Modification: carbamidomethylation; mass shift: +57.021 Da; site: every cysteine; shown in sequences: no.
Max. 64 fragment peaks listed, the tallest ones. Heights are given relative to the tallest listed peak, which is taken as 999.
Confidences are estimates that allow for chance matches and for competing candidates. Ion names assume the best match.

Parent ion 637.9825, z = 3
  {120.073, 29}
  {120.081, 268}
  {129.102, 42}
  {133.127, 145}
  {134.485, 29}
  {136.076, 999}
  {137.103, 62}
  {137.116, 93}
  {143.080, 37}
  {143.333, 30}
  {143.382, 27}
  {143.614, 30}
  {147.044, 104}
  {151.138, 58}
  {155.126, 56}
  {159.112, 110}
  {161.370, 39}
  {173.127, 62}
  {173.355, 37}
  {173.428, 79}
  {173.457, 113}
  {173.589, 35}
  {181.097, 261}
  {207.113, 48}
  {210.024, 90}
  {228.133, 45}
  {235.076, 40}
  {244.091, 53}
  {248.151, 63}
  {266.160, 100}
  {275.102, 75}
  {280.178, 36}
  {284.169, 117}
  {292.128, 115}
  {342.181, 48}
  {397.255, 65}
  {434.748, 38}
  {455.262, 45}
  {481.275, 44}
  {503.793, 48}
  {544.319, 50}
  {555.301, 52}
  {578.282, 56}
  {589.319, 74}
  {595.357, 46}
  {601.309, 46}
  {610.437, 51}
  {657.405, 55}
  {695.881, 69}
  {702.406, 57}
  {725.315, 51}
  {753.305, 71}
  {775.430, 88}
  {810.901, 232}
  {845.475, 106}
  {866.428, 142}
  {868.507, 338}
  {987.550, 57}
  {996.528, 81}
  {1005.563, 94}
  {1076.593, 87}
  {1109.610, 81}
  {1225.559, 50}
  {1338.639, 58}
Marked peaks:
y(1) +K(+8): 155.126
y(2) +E: 284.169
y(3) +I: 397.255
y(4) +F: 544.319
y(5) +L: 657.405
y(7) +PN: 868.507
y(7)^2+: 434.748
y(8) +H: 1005.563
y(9) +A: 1076.593
y(12)^2+ +NSL: 695.881
y(14)^2+ +DD: 810.901
b(2) +YQ: 292.128
y(1)-18: 137.116
y(2)-18: 266.160
y(8)-18: 987.550
y(15)-17^2+: 866.428
b(2)-17: 275.102
internal-NL: 228.133
internal-QD: 244.091
immonium F: 120.081
immonium Y: 136.076
Sequences that fit: {"YQDDNSLAHPNLFIEK(+8)": "99%"}
Chemical formula: C79[13C]6H126N20[15N]2O28
Precursor mass error: +0.1 ppm
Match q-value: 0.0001
Protein match: Serine/Arginine-related protein 53 (RSRC1, Q96IZ7)
Residues: 294-309
Organism: Homo sapiens
Neutral mass: 1910.926 Da
Order taken from the database: Y1-Q2, N5-L7, P10-N11

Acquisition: Sampled organism(s): Homo sapiens. Sample details: strain: HEK293T; material: cells; extract: FLAG pull-down of PP7-tagged RNA. Proteins were proteolysed with trypsin. The instrument was Orbitrap Fusion, and the fragmentation method was HCD.